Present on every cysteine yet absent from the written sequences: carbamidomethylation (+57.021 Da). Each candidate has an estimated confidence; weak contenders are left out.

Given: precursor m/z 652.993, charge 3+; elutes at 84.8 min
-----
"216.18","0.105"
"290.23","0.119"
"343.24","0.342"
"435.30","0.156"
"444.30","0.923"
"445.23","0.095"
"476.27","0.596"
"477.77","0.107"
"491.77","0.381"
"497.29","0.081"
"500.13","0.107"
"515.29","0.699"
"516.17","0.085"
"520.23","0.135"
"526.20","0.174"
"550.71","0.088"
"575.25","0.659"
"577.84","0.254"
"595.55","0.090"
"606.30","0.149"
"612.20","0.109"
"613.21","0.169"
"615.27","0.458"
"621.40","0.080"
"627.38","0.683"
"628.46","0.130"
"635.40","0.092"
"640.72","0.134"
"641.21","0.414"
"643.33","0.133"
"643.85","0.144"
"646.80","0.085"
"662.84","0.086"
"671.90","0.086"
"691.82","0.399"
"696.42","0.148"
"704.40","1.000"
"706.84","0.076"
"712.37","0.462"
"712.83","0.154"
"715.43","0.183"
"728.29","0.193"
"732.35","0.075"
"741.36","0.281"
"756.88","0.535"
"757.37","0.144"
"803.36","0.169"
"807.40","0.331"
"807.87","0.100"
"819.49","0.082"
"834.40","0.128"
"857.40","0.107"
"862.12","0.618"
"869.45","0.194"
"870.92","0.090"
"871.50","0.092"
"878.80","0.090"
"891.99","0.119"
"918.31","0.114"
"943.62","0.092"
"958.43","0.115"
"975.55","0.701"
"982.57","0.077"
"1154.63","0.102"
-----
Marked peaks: 290.23 [y2 +DR], 476.27 [y3 +W], 575.25 [y4 +V], 704.40 [y5 +E], 803.36 [y6 +V], 918.31 [y7 +D], 975.55 [y8 +G], 869.45 [b8], 435.30 [b8^2], 982.57 [b9 +L], 491.77 [b9^2], 520.23 [b10^2 +G], 1154.63 [b11 +D], 577.84 [b11^2], 627.38 [b12^2 +V], 691.82 [b13^2 +E], 834.40 [b15^2 +VW], 891.99 [b16^2 +D], 958.43 [y8-NH3], 732.35 [b14-H2O^2], 741.36 [b14^2 or y13-H2O^2]
Interpretation: LSTRPENALGDVEVWDR
Certainty: confident
Modifications: none
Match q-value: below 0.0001
From protein: Probable threonine--tRNA ligase, cytoplasmic (AB1Y20_004623, A0AB34IZL9)
Species: Prymnesium parvum
Observed mass: 1955.957 Da
Order not shown by the fragments: L1-A8

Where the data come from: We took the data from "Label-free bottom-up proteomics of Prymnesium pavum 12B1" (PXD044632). The sample comes from Prymnesium parvum. Sample details: strain: 12B1; material: lyophilized cell pellet; extract: tryptic peptides (urea/SDS lysate). Digestion enzyme: trypsin. Acquisition: CID on Orbitrap Fusion. Fragments were measured at unit resolution, so match them within 0.5 m/z.